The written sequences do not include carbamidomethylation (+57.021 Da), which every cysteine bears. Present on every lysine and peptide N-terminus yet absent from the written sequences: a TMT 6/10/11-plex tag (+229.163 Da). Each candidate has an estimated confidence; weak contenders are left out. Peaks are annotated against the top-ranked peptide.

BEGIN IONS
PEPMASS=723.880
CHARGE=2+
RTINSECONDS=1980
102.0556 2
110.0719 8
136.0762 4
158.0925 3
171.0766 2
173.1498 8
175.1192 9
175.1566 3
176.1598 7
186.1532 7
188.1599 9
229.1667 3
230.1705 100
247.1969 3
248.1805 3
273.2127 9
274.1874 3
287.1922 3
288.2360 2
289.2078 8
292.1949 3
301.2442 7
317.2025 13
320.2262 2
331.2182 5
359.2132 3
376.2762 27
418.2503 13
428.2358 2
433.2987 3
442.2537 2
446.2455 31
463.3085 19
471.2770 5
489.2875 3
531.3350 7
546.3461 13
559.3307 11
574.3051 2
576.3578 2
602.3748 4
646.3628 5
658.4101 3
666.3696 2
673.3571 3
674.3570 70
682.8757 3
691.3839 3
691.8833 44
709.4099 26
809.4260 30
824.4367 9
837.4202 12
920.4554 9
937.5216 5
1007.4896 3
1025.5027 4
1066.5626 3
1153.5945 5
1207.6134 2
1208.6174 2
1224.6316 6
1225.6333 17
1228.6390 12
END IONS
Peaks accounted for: 376.2762 -> y1+; 463.3085 -> y2+; 317.2025 -> b1+; 446.2455 -> b2+; 559.3307 -> b3+; 674.3570 -> b4+; 837.4202 -> b5+; 546.3461 -> y3-CH4SO+; 709.4099 -> y4-CH4SO+; 824.4367 -> y5-CH4SO+; 937.5216 -> y6-CH4SO+; 1066.5626 -> y7-CH4SO+; 428.2358 -> b2-H2O+; 920.4554 -> b6-CH4SO+; 1007.4896 -> b7-CH4SO+; 289.2078 -> a1+; 418.2503 -> a2+; 531.3350 -> a3+; 646.3628 -> a4+; 809.4260 -> a5+; 691.8833 -> parent-CH4SO++; 102.0556 -> imm E; 136.0762 -> imm Y; 230.1705 -> whole tag
Interpretation: SELDYM(ox)SK 90%
Mods: oxidation on M6
Protein match: Titin (Ttn, A2ASS6)
Neutral mass: 1445.745 Da
Stretches of unproven order: none

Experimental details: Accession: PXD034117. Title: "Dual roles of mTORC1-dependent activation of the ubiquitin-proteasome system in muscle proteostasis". The biological material was derived from Mus musculus. Recorded for this sample: material: skeletal muscle. Proteins were digested with trypsin. The instrument used was Q Exactive HF.